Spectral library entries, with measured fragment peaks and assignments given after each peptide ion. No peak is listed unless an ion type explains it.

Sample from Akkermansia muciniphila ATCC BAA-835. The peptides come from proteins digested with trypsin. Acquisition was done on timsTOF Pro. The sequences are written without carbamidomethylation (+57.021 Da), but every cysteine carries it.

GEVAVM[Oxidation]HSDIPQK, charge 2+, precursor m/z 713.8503
286.135 15 b3
357.178 18 b4
372.223 71 y3
485.307 30 y4
571.286 24 y10²⁺
681.852 62 p-CH4SO²⁺
687.368 18 y6
740.342 10 b7
942.397 21 b9
971.464 12 y8
1055.474 56 b10
1426.696 999 p
Match confidence: 99%

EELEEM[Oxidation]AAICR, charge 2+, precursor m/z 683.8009
259.094 83 b2
335.149 182 y2
354.166 243 b3-H2O
372.174 282 b3
433.689 66 y7²⁺
448.232 148 y3
483.208 69 b4-H2O
498.215 63 y8²⁺
501.220 73 b4
519.270 243 y4
554.756 172 y9²⁺
590.305 506 y5
612.252 75 b5-H2O
651.801 77 p-CH4SO²⁺
673.341 111 y6-CH4SO
737.343 357 y6
759.281 79 b6-H2O
777.282 53 b6
866.380 395 y7
901.365 46 b8-H2O
931.428 77 y8-CH4SO
995.427 478 y8
1108.503 114 y9
1366.589 999 p
Match confidence: 99%

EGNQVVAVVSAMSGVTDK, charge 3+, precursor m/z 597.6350
300.128 70 internal GNQ
357.212 80 internal AVVS
363.186 105 y3
411.161 96 b4-H2O
429.170 153 b4
519.273 376 y5
528.243 200 b5
599.309 53 a6
606.308 644 y6
609.300 280 b6-H2O
627.308 295 b6
670.351 75 a7
680.330 254 b7-H2O
681.313 163 b7-NH3
698.345 975 b7
719.334 90 y7-H2O
737.346 863 y7
797.414 723 b8
808.384 495 y8
879.451 60 b9-NH3
895.417 999 y9
896.473 79 b9
965.511 89 b10-H2O
994.484 353 y10
Match confidence: 99%